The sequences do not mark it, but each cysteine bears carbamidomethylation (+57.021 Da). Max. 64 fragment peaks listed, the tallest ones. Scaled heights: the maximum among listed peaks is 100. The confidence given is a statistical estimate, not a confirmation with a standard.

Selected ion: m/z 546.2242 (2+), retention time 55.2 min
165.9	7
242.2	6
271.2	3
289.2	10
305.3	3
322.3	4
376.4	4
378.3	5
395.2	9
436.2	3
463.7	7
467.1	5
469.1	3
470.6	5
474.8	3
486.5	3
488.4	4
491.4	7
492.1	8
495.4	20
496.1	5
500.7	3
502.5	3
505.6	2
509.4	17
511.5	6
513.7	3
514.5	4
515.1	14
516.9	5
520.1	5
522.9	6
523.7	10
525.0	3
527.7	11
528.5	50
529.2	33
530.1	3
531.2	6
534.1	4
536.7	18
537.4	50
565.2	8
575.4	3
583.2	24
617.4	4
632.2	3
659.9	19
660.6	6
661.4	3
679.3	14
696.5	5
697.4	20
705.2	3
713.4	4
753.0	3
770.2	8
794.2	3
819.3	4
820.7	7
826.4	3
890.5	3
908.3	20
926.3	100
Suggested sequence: YGTGGFNNN[+0.9840]F (prob. 0.80) / YGTGGFNN[+0.9840]NF (prob. 0.15)
These differ only in where the modification sits.
Source protein: Tubuliform egg casing silk strands structural domain-containing protein (NPIL_571941, A0A8X6MY14)
Residues: 1915-1924
Protein's organism: Nephila pilipes
Peak labels, taking the likeliest candidate: 165.9 y1, 395.2 y3, 436.2 b5, 492.1 y4-NH3, 509.4 y4, 537.4 precursor-H2O++, 565.2 b6-H2O, 583.2 b6, 679.3 b7-H2O, 697.4 b7, 770.2 y7, 794.2 b8-NH3, 908.3 b9-H2O, 926.3 b9

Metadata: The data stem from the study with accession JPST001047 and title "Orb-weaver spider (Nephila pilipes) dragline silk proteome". Species of origin: Nephila pilipes. Digestion of the proteins employed trypsin. These spectra were measured on LTQ Orbitrap. Low-resolution MS/MS; allow 0.5 m/z on fragment masses.